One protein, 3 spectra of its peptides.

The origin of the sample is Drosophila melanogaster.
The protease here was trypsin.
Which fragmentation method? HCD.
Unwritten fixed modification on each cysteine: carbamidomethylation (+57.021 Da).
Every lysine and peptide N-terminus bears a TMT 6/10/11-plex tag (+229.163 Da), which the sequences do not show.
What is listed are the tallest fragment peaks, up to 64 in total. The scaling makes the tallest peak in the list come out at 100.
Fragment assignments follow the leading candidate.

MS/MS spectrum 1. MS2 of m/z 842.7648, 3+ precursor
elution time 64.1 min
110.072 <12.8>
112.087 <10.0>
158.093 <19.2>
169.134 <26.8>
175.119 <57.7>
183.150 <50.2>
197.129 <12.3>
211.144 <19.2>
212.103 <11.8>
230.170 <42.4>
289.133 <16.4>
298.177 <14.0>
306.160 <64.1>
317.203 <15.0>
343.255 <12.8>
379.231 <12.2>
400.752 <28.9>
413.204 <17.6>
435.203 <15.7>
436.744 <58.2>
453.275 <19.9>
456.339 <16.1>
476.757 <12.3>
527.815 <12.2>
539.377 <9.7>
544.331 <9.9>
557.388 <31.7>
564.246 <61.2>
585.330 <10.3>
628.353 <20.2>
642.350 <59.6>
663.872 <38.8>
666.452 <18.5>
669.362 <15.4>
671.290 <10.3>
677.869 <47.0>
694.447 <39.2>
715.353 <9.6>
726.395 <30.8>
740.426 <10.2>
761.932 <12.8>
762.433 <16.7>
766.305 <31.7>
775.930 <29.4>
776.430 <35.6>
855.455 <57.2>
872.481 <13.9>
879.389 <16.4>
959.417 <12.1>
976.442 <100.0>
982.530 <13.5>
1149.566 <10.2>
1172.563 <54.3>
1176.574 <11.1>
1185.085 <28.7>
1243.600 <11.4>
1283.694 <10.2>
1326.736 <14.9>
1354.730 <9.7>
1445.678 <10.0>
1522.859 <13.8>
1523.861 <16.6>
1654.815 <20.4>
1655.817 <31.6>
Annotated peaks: y1 (175.12), y2 (306.16), y3 (435.20), y4 (564.25), y6 (766.31), y7 (879.39), y8 (976.44), y10 (1172.56), y11 (1243.60), y15 (1654.82), b1 (317.20), b3 (544.33), b5++ (379.23), b6 (872.48), b6++ (436.74), b9++ (585.33), b10 (1283.69), b10++ (642.35), b11 (1354.73), b11++ (677.87), b12++ (726.40), b13++ (775.93), y1-NH3 (158.09), y2-NH3 (289.13), y8-NH3 (959.42), b5-NH3 (740.43), b6-NH3 (855.46), b7-NH3++ (476.76), b11-NH3++ (669.36), a11 (1326.74), int PV-CO (169.13), int PL-CO (183.15), int PV (197.13), int PL (211.14), int PLS (298.18), int DPLS (413.20), int PISDEE (671.29), imm. R-NH3 (112.09), cleaved tag (230.17), b13++ isotope (776.43), y15 isotope (1655.82)
Putative peptide: SLNGRDPLSNAPVPISDEEMR [almost certain]

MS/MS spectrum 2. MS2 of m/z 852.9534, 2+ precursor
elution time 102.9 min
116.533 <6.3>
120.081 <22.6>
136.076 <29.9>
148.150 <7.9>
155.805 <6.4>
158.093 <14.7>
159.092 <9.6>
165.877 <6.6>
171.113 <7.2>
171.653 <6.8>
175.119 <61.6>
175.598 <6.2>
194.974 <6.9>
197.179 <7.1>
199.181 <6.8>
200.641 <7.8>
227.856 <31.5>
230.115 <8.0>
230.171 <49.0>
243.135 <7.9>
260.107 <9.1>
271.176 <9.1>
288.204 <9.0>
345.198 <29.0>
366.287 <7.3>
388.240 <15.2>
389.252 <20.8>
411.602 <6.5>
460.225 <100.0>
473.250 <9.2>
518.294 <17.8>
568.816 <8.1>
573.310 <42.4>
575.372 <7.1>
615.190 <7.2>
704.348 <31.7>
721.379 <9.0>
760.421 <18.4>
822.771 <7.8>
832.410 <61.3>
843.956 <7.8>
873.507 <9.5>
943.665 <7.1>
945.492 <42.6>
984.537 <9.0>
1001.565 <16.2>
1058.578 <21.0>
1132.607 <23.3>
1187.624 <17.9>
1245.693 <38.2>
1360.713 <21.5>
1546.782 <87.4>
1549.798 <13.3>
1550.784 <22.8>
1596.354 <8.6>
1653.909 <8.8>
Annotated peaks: y1 (175.12), y2 (288.20), y3 (389.25), y4 (518.29), y6 (760.42), y7 (873.51), y8 (1001.57), y9 (1132.61), y10 (1245.69), y11 (1360.71), b1 (345.20), b2 (460.23), b3 (573.31), b4 (704.35), b5 (832.41), b6 (945.49), b7 (1058.58), b8 (1187.62), y1-NH3 (158.09), y2-NH3 (271.18), y8-NH3 (984.54), p-H2O++ (843.96), int IE (243.14), int MQ (260.11), cleaved tag (230.17)
Putative peptide: DDIMQLIEETLR [almost certain]

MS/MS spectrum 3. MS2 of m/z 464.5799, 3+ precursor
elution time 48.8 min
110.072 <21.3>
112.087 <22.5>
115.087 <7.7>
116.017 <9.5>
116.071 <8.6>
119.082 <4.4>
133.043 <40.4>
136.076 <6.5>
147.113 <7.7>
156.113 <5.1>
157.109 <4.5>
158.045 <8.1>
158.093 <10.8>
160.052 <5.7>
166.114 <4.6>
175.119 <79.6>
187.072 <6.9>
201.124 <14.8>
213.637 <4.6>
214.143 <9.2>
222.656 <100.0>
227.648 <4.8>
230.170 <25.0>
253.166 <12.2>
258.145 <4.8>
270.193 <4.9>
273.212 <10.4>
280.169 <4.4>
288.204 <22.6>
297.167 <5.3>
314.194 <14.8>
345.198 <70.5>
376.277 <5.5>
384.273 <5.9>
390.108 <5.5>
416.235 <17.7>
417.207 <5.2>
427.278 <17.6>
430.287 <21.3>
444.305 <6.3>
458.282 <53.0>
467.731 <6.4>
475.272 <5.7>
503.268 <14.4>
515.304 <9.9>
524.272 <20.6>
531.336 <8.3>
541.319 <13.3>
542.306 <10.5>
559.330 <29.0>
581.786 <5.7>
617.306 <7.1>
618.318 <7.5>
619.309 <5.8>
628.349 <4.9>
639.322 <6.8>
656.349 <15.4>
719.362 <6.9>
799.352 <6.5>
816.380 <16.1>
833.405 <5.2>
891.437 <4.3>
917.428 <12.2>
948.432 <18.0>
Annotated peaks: y1 (175.12), y2++ (166.11), y3 (444.31), y3++ (222.66), y4++ (280.17), y6++ (417.21), y7++ (467.73), y8++ (524.27), b1 (345.20), b2 (458.28), b3 (559.33), b4 (719.36), b5 (833.41), b6 (948.43), y1-H2O (157.11), y1-NH3 (158.09), y2-NH3 (314.19), y3-NH3 (427.28), y3-NH3++ (214.14), y4-NH3 (542.31), y5-NH3 (656.35), y7-NH3 (917.43), b3-H2O (541.32), b5-NH3 (816.38), a2 (430.29), a3 (531.34), int LR (270.19), int CND (390.11), imm. R-NH3 (112.09), imm. C(cam) (133.04), cleaved tag (230.17)
Putative peptide: DLTCNDLRR [almost certain]

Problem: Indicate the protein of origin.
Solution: Aspartyl-tRNA synthetase, mitochondrial, isoform D (AspRS-m, M9PDL2).

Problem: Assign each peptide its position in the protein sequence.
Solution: DLTCNDLRR (292-300), DDIMQLIEETLR (703-714), SLNGRDPLSNAPVPISDEEMR (1015-1035).

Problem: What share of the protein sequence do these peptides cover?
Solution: Of the 1139 residues in the protein, the peptides cover 42, or 4%.